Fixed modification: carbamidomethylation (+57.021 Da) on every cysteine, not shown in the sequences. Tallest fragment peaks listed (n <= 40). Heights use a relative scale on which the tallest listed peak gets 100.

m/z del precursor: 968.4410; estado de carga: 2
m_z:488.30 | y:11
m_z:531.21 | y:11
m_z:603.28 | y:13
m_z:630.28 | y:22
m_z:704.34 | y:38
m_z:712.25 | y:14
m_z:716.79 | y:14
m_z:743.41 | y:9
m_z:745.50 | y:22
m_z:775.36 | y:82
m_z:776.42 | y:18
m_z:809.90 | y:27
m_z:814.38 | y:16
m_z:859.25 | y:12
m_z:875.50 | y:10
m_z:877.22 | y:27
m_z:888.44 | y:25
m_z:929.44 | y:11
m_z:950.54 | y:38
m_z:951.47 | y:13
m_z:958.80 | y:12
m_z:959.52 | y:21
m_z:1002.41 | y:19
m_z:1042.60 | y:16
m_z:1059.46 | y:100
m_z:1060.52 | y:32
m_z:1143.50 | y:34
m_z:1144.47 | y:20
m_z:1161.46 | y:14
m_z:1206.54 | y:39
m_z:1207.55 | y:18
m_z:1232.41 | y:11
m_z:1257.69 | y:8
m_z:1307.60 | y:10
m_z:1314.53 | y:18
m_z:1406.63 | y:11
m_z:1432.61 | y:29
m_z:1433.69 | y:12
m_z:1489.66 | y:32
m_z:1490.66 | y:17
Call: EGMEGPEFGNIATDEAIR
Certainty: 0.99
Elemental formula: C81H126N22O31S; Monoisotopic mass: 1934.8680 Da; Precursor mass error: -0.3 ppm; Intensity explained: 78%; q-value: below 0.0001; Neutral mass: 1934.867 Da; Stretches of unproven order: E1-G2, P6-E7, E15-R18
Fragment matches: 488.30 is y4+, 603.28 is y5+, 704.34 is y6+, 712.25 is b7-H2O+, 716.79 is y13++, 745.50 is y14++, 775.36 is y7+, 776.42 is y7+ isotope, 809.90 is y15++, 859.25 is b8-H2O+, 875.50 is y16++, 877.22 is b8+, 888.44 is y8+, 959.52 is precursor-H2O++, 1002.41 is y9+, 1059.46 is y10+, 1060.52 is y10+ isotope, 1143.50 is b11-H2O+, 1144.47 is b11-H2O+ isotope, 1161.46 is b11+, 1206.54 is y11+, 1207.55 is y11+ isotope, 1232.41 is b12+, 1432.61 is y13+, 1433.69 is y13+ isotope, 1489.66 is y14+, 1490.66 is y14+ isotope

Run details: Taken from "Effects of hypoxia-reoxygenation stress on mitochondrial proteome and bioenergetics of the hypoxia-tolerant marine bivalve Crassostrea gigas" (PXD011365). Origin (species): Magallana gigas. The sample: material: gill mitochondria; extract: phosphoprotein-enriched mitochondrial proteins. Proteins were cut into peptides with trypsin. Fragment masses are of low resolution, good to about 0.5 m/z.